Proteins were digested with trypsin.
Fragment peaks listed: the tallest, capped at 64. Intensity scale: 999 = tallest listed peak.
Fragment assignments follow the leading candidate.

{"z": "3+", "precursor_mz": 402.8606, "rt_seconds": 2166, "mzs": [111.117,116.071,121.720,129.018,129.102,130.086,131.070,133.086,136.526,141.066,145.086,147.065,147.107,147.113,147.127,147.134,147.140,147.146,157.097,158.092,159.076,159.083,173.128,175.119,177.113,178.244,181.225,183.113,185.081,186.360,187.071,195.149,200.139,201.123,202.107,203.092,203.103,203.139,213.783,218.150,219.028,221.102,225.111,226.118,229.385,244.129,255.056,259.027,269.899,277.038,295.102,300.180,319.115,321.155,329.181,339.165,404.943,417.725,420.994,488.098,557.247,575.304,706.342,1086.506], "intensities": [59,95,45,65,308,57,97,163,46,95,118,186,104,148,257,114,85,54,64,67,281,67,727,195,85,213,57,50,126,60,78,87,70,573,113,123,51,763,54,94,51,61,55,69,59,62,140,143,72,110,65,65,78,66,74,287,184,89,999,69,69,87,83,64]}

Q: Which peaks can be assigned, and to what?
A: y1 = 147.113, y2 = 218.150, y5 = 575.304, y6 = 706.342, y7 2+ = 417.725, b2 = 187.071, y1-H2O = 129.102, y1-NH3 = 130.086, y2-H2O = 200.139, y2-NH3 = 201.123, y3-H2O = 329.181, a2 = 159.076

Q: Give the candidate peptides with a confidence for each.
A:
1. DAADKMIDEAK: confident, 99%

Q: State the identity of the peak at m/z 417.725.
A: m/z 417.725 is identified as y7 2+, representing the last 7 residues (KMIDEAK), charge 2+.

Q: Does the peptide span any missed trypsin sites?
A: Missed after K5; count 1.

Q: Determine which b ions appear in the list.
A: b2.

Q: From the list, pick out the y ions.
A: y1, y2, y5, y6 and y7.